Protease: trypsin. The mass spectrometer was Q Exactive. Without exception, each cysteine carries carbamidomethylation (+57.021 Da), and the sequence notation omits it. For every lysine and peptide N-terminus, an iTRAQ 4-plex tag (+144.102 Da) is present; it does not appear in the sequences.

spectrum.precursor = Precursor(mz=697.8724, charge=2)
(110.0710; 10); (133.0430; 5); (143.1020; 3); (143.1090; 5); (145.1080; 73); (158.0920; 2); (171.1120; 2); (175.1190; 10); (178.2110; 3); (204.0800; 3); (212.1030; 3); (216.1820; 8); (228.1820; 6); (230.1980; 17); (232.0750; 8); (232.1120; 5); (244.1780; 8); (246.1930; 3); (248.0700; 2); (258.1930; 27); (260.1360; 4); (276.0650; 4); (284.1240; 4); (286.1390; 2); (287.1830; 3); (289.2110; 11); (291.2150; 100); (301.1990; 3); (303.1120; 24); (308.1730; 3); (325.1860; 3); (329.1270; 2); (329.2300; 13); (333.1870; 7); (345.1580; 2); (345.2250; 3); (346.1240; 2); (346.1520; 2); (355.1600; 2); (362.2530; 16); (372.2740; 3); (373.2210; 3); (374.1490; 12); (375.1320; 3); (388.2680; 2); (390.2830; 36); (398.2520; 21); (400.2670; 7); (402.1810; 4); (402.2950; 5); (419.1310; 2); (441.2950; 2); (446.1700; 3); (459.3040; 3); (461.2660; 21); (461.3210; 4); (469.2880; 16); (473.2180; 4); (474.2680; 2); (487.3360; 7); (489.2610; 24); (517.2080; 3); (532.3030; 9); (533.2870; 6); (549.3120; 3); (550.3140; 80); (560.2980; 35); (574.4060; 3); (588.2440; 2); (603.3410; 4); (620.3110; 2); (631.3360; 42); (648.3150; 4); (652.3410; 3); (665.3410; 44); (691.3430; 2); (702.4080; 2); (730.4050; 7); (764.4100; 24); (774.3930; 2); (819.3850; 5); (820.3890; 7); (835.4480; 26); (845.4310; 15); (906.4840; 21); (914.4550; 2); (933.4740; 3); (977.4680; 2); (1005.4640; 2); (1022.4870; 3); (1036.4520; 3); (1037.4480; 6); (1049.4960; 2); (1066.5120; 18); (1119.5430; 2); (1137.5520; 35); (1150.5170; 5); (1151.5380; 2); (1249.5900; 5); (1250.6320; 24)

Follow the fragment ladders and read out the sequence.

The precursor ion (m/z 697.8724, charge 2+) has a neutral mass of 1393.730 Da.

The y ladder begins at 19.018 (water plus a proton) and is read from the C-terminus:
y1 291.2150: +272.1972 = K(+144.10)
y2 390.2830: +99.0680 = V
y3 550.3140: +160.0310 = C(+57.02)
y4 665.3410: +115.0270 = D
y5 764.4100: +99.0690 = V
y6 835.4480: +71.0380 = A
y7 906.4840: +71.0360 = A
y8 1066.5120: +160.0280 = C(+57.02)
y9 1137.5520: +71.0400 = A
From the final y ion to the full peptide (MH+): 257.19 = L/I with the terminal +144.10

We read the b series from the N-terminus, starting from a proton (1.007):
b1 258.1930: +257.1857 = L/I with the terminal +144.10
b2 329.2300: +71.0370 = A
b3 489.2610: +160.0310 = C(+57.02)
b4 560.2980: +71.0370 = A
b5 631.3360: +71.0380 = A
b6 730.4050: +99.0690 = V
b7 845.4310: +115.0260 = D
b8 1005.4640: +160.0330 = C(+57.02)
Step from the last b ion to MH+ less water: 371.26 = maybe K(+144.10) + V; order not shown

Match: IACAAVDCVK, calculated mass 1393.730 Da. The mass differences alone cannot distinguish L from I.

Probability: 0.99
Peak identities: 291.22 y1 +K, 390.28 y2 +V, 550.31 y3 +C, 665.34 y4 +D, 764.41 y5 +V, 835.45 y6 +A, 906.48 y7 +A, 1066.51 y8 +C, 1137.55 y9 +A, 258.19 b1 +I, 329.23 b2 +A, 489.26 b3 +C, 560.30 b4 +A, 631.34 b5 +A, 730.41 b6 +V, 845.43 b7 +D, 1005.46 b8 +C, 372.27 y2-H2O, 532.30 y3-H2O, 533.29 y3-NH3, 648.32 y4-NH3, 1049.50 y8-NH3, 1119.54 y9-H2O, 230.20 a1, 461.27 a3, 603.34 a5, 702.41 a6, 977.47 a8, 171.11 int(AV), 204.08 int(AC-CO), 232.08 int(AC), 248.07 int(DC-CO), 276.07 int(DC), 286.14 int(AVD), 303.11 int(ACA), 374.15 int(ACAA), 375.13 int(VDC), 402.18 int(CAAV), 446.17 int(AVDC), 133.04 C(cam) immonium, 145.11 intact tag